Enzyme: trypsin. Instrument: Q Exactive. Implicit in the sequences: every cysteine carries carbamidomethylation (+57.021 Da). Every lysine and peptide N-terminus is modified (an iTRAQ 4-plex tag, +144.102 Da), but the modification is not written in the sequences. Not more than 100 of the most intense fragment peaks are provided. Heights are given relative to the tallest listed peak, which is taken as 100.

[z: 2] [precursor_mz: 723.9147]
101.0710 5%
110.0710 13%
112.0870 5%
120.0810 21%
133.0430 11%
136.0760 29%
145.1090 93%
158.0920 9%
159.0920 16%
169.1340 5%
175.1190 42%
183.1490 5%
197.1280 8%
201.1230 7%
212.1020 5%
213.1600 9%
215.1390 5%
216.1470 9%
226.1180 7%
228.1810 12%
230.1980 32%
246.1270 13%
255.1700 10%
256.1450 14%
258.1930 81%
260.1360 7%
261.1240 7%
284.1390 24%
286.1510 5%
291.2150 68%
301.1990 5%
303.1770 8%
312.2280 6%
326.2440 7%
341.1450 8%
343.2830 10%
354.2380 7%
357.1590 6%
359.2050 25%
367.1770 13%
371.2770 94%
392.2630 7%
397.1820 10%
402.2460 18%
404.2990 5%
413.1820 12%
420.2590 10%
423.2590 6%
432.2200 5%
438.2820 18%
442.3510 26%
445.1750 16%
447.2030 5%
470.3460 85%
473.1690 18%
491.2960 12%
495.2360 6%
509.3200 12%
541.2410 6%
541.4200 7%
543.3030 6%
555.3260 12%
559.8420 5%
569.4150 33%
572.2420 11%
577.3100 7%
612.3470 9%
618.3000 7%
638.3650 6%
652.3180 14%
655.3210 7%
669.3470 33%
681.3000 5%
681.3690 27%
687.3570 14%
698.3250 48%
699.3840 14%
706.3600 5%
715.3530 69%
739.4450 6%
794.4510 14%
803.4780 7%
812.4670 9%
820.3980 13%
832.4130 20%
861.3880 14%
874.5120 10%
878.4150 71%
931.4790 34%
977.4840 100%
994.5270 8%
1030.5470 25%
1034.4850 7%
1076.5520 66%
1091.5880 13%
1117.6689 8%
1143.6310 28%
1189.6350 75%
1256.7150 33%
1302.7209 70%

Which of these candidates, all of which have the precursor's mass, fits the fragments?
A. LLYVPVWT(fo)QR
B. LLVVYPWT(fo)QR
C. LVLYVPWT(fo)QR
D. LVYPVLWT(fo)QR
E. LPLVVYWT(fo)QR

Candidate B, LLVVYPWT(fo)QR.

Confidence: 90%
Annotation: 175.1190 = y1 | 303.1770 = y2 | 432.2200 = y3 | 618.3000 = y4 | 715.3530 = y5 | 878.4150 = y6 | 977.4840 = y7 | 1076.5520 = y8 | 1189.6350 = y9 | 258.1930 = b1 | 371.2770 = b2 | 470.3460 = b3 | 569.4150 = b4 | 158.0920 = y1-NH3 | 286.1510 = y2-NH3 | 698.3250 = y5-NH3 | 861.3880 = y6-NH3 | 230.1980 = a1 | 343.2830 = a2 | 442.3510 = a3 | 541.4200 = a4 | 213.1600 = int LV | 256.1450 = int PW-CO | 261.1240 = int YP | 284.1390 = int PW | 312.2280 = int LVV | 413.1820 = int PWT(fo) | 447.2030 = int YPW | 541.2410 = int PWT(fo)Q | 101.0710 = imm(Q) | 112.0870 = imm(R-NH3) | 136.0760 = imm(Y) | 159.0920 = imm(W) | 145.1090 = cleaved tag